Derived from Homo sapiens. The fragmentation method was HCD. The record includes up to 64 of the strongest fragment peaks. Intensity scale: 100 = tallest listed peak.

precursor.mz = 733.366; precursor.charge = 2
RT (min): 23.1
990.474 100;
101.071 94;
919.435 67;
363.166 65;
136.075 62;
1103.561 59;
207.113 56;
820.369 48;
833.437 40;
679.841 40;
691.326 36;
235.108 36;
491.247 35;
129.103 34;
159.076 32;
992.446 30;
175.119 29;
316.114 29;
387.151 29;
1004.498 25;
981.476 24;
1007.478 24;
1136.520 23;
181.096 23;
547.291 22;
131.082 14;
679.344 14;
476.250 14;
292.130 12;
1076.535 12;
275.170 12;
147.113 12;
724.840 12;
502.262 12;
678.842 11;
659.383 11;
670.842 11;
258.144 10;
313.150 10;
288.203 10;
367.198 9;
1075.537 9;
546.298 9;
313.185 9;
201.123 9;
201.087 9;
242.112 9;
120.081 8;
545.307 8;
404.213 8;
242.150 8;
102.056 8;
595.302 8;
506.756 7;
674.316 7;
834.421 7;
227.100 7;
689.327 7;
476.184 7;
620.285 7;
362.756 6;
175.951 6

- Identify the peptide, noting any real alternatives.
  1. AYQLAVEAESEQK	99%

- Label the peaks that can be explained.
    101.071 Imm-Q
  102.056 Imm-E
  129.103 y1-H2O
  136.075 Imm-Y
  147.113 y1
  201.087 int(EA)
  207.113 a2
  235.108 b2
  242.150 int(QL)
  258.144 y2-NH3
  275.170 y2
  292.130 int(YQ)
  313.185 int(QLA)
  363.166 b3
  404.213 y3
  476.250 b4
  491.247 y4
  547.291 b5
  620.285 y5
  689.327 y12-NH3++
  691.326 y6
  820.369 y7
  919.435 y8
  990.474 y9
  1103.561 y10

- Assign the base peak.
  The peak at m/z 990.474 is y9: the last 9 residues (AVEAESEQK), charge 1+.

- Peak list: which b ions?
  b2, b3, b4 and b5.